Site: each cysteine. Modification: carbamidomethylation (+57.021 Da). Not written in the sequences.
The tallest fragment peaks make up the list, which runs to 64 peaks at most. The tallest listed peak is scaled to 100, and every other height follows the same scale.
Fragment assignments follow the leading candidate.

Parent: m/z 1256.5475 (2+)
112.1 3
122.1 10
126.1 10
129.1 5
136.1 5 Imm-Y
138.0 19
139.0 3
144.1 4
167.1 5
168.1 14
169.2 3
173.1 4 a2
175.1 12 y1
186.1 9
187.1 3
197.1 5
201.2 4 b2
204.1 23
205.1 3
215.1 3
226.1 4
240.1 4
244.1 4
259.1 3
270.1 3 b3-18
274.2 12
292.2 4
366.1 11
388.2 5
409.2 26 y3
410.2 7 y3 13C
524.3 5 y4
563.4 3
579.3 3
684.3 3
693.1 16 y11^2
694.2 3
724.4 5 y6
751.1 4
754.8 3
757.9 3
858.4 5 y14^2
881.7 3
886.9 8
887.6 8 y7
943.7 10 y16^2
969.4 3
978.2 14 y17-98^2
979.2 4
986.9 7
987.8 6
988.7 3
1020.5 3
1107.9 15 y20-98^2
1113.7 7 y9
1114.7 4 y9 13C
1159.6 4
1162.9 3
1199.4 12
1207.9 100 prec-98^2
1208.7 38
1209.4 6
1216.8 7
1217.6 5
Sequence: AESGDS(+79.97)LGSEDRDLLYSIDAYR [70%]; AES(+79.97)GDSLGSEDRDLLYSIDAYR [25%]
From protein: Anillin (ANLN, Q9NQW6); Neutral mass: 2511.080 Da

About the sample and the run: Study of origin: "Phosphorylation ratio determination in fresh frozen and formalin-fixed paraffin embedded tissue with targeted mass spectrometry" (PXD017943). The sample originates from Homo sapiens. The sample: material: formalin-fixed paraffin-embedded brain tissue; clinical group: normal brain. Instrument of acquisition: Orbitrap Fusion Lumos. Fragment tolerance: 0.5 m/z.